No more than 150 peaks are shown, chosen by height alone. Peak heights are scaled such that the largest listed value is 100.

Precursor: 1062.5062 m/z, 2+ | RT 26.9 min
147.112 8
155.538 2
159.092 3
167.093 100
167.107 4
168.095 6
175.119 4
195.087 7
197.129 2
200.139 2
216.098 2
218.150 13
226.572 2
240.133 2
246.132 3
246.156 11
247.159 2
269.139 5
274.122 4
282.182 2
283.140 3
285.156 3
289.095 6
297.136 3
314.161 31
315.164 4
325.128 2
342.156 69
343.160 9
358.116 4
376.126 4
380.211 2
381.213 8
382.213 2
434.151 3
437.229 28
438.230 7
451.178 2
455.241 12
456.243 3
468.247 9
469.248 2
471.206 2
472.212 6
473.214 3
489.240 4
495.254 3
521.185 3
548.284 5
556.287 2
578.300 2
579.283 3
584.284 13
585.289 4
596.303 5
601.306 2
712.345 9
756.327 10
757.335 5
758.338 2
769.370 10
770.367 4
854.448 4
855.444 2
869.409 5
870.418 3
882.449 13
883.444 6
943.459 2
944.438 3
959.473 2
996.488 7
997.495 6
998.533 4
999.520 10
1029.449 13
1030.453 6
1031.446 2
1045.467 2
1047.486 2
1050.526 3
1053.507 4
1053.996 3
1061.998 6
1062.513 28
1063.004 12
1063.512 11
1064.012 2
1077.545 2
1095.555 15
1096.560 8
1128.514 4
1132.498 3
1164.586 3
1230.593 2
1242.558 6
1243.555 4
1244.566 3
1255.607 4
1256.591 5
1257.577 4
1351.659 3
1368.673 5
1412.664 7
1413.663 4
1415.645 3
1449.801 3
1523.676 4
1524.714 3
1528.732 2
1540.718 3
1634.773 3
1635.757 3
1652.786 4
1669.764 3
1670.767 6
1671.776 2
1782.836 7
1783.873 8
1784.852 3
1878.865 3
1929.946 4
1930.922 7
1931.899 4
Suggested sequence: H[Carbamidomethyl]FIEQGINVC[Carbamidomethyl]LC[Carbamidomethyl]QSYAK
P(correct): 0.70
Lower-ranked matches: [Carbamidomethyl]-HFIEQGINVC[Carbamidomethyl]LC[Carbamidomethyl]QSYAK, 0.20
Species: Mus musculus
Neutral mass: 2122.998 Da
Peak annotations under the best match: 167.093: a1, 342.156: b2, 314.161: a2, 437.229: b3-H2O, 1095.555: b9, 1029.449: y8, 882.449: b7, 584.284: b4, 218.150: y2, 455.241: b3, 769.370: b6, 756.327: y6, 712.345: b5, 468.247: y4, 343.160: b2+i, 381.213: y3, 147.112: y1, 1096.560: b9+i, 996.488: b8, 1782.836: y15, 438.230: b3-H2O+i, 1412.664: y12, 1242.558: y10, 168.095: a1+i, 1670.767: y14+i, 1030.453: y8+i, 289.095: int(C[Carbamidomethyl]Q), 997.495: b8+i, 548.284: b9(2+), 1368.673: b11, 869.409: y7, 757.335: y6+i, 596.303: y5, 1929.946: y16, 854.448: a7, 274.122: int(C[Carbamidomethyl]L), 1413.663: y12+i, 1243.555: y10+i, 585.289: b4+i, 376.126: int(C[Carbamidomethyl]QS), 315.164: a2+i, 358.116: int(C[Carbamidomethyl]QS-H2O), 1523.676: y13-NH3, 1053.507: parent-H2O(2+), 1128.514: y9, 770.367: b6+i, 456.243: b3+i, 1540.718: y13, 434.151: int(C[Carbamidomethyl]LC[Carbamidomethyl]), 579.283: y5-NH3, 1669.764: y14, 870.418: y7+i, 285.156: int(GIN), 1244.566: y10+2i, 1351.659: b11-NH3, 200.139: y2-H2O, 1671.776: y14+2i, 216.098: int(QS), 1077.545: b9-H2O, 758.338: y6+2i, 556.287: a4, 469.248: y4+i, 382.213: y3+i, 578.300: y5-H2O

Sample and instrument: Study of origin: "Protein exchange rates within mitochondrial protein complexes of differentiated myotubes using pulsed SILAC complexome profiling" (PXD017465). Taxon: Mus musculus. Mitochondria isolated, digitonin-solubilised, blue native PAGE, 48 gel slices, in-gel trypsin digestion, LC-MS/MS on Q Exactive, MaxQuant iBAQ. Recorded for this sample: strain: C2C12; material: differentiated myotubes, mitochondrial fraction; treatment: pulsed SILAC heavy arginine and lysine; time: 7 hours labelling. Protease for the digest: trypsin. Spectra from Q Exactive, fragmentation method HCD.